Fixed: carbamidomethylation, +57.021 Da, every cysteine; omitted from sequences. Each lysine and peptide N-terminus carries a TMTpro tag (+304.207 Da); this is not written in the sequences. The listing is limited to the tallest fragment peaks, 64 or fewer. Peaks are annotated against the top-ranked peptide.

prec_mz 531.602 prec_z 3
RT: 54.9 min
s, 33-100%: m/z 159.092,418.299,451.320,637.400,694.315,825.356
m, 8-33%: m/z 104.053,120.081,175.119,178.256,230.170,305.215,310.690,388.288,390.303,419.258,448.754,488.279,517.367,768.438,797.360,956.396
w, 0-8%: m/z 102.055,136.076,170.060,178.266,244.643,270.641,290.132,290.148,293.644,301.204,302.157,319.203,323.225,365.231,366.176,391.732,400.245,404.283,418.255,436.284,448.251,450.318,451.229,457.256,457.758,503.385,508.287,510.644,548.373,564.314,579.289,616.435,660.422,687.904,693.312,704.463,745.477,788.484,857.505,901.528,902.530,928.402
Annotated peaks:
imm. M: 104.053
imm. W: 159.092
cleaved tag: 305.215
y(2)-NH3²⁺: 310.690
y(2)²⁺: 319.203
b(1): 419.258
y(1): 451.320
b(2): 579.289
y(2): 637.400
b(3): 694.315
y(3): 768.438
a(4): 797.360
b(4): 825.356
a(5): 928.402
b(5): 956.396
Match: NCDMMWK
P(correct): 0.99
Mods: only the fixed ones | Chemical formula: C56[13C]14H111N13[15N]4O18S3 | Backbone bonds with an ion: 6 of 6 | From protein: Dihydropteridine reductase (Qdpr, Q8BVI4) | Location: 100-106 | Neutral mass: 1591.784 Da | Stretches of unproven order: none

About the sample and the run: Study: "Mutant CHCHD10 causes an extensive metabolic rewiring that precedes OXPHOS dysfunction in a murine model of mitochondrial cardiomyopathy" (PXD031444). Species sampled: Mus musculus. Protease for the digest: trypsin. Instrument: Orbitrap Fusion Lumos (fragmentation by HCD).